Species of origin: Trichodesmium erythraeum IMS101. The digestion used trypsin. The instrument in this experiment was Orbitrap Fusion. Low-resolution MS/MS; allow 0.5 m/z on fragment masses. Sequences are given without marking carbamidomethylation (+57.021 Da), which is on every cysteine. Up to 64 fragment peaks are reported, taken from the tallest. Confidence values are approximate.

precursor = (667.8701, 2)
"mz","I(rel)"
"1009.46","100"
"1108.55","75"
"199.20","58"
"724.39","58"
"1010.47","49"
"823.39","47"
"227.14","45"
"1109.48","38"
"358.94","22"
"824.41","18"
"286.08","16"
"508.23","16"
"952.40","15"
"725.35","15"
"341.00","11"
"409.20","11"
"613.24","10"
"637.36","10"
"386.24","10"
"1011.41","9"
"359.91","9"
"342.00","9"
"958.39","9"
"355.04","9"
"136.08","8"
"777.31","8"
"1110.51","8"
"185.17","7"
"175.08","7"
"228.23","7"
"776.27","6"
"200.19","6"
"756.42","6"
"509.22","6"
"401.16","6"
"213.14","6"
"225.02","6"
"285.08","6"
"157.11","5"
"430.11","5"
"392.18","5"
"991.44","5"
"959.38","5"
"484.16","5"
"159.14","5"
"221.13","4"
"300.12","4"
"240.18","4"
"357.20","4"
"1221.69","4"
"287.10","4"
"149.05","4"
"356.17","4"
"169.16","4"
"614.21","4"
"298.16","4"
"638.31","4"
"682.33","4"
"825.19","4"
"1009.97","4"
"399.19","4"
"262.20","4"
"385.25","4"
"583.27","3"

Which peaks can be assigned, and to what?
1009.46,y9
1108.55,y10
199.20,a2
724.39,y6
823.39,y7
227.14,b2
1109.48,y10 isotope
824.41,y7 isotope
508.23,y4
952.40,y8
725.35,y6 isotope
409.20,y3
637.36,y5
175.08,y1
509.22,y4 isotope
157.11,y1-H2O
392.18,y3-NH3
991.44,y9-H2O
1221.69,y11
298.16,a3
638.31,y5 isotope
262.20,y2

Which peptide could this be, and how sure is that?
1) LLVGEVSEVFSR - almost certain, 99%

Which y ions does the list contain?
y1, y2, y3, y4, y5, y6, y7, y8, y9, y10 and y11.